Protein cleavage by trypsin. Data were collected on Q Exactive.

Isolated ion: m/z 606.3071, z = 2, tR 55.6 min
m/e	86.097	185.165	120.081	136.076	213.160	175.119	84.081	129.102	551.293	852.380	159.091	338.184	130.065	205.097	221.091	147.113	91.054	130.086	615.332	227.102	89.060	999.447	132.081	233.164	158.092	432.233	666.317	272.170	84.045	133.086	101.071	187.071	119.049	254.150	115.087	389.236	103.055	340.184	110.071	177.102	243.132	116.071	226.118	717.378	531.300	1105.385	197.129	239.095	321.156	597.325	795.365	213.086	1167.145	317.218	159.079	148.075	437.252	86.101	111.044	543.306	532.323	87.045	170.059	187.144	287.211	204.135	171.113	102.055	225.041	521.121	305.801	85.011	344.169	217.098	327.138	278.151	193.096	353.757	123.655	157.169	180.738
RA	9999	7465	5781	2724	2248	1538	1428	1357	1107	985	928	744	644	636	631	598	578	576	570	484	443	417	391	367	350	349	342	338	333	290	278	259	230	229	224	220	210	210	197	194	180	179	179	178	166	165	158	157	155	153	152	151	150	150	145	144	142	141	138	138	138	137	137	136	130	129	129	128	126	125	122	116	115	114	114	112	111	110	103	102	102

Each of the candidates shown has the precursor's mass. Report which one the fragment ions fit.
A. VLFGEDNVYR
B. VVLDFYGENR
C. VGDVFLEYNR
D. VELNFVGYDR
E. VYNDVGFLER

Best fit: A

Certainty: near certain
Peak assignments:
84.045 imm. E-H2O
86.097 imm. L/I
102.055 imm. E
120.081 imm. F
136.076 imm. Y
158.092 y1-NH3
175.119 y1
177.102 internal FG-CO
185.165 a2
187.071 internal GE
205.097 internal FG
213.160 b2
321.156 y2-NH3
338.184 y2
437.252 y3
551.293 y4
666.317 y5
795.365 y6
852.380 y7
999.447 y8